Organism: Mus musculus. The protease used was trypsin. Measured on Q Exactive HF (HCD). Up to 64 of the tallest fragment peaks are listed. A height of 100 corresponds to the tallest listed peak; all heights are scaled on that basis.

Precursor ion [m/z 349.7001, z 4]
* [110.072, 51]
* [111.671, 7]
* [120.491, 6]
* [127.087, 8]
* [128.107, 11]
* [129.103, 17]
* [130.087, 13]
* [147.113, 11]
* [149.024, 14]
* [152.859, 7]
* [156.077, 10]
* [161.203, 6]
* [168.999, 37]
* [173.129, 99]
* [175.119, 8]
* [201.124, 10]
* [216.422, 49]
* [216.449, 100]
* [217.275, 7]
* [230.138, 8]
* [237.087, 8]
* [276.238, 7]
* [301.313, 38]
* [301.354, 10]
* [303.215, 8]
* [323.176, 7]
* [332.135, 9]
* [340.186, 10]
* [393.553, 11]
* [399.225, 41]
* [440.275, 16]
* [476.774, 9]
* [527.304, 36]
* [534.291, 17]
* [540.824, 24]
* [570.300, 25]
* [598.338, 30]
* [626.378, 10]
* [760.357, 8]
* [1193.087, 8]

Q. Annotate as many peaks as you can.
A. Imm-H 110.072; y_1-H2O 129.103; y_1-NH3 130.087; y_1 147.113; a_2 173.129; b_2 201.124; y_2 303.215; y_10+++ 399.225; y_3 440.275; y_4 527.304; y_9++ 540.824; y_10++ 598.338; y_5 626.378

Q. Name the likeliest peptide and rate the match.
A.
1. SLDGRLQVSHRK, very strong, 99%

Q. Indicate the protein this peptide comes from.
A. Mothers against decapentaplegic homolog 5 (Smad5, P97454), residues 71 to 82; number of other genes with the same peptide: 6.

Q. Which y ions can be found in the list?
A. y1, y2, y3, y4, y5, y9 and y10.

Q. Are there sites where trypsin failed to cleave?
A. Number missed: 2, directly after R5 and R11.

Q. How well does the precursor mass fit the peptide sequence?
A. We calculate m/z 349.7008, so the error is -2.1 ppm.